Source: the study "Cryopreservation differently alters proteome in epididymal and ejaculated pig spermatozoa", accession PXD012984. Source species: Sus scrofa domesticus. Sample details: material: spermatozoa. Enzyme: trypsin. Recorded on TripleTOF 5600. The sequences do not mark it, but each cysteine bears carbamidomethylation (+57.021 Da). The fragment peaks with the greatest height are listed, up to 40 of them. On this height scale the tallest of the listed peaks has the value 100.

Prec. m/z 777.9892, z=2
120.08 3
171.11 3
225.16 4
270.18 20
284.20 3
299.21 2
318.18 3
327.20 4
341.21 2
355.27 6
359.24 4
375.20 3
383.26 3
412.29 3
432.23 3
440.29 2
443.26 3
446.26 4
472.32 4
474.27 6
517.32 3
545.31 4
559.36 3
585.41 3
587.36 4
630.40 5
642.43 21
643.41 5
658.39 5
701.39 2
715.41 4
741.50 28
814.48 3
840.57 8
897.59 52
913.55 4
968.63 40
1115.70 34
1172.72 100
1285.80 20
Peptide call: LGVIGFAGVVGLLLAR, probability 99%
Formula: C74H127N19O17
Explained intensity: 92%
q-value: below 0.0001
Species: Sus scrofa
Marked peaks: 359.24 is y3; 472.32 is y4; 585.41 is y5; 642.43 is y6; 741.50 is y7; 840.57 is y8; 897.59 is y9; 968.63 is y10; 1115.70 is y11; 1172.72 is y12; 1285.80 is y13; 643.41 is y13^2+; 171.11 is b2; 270.18 is b3; 383.26 is b4; 440.29 is b5; 587.36 is b6; 658.39 is b7; 715.41 is b8; 814.48 is b9; 913.55 is b10; 355.27 is a4; 412.29 is a5; 559.36 is a6; 630.40 is a7; 284.20 is internal GLL; 318.18 is internal IGF; 327.20 is internal GVIG; 375.20 is internal FAGV; 120.08 is Imm-F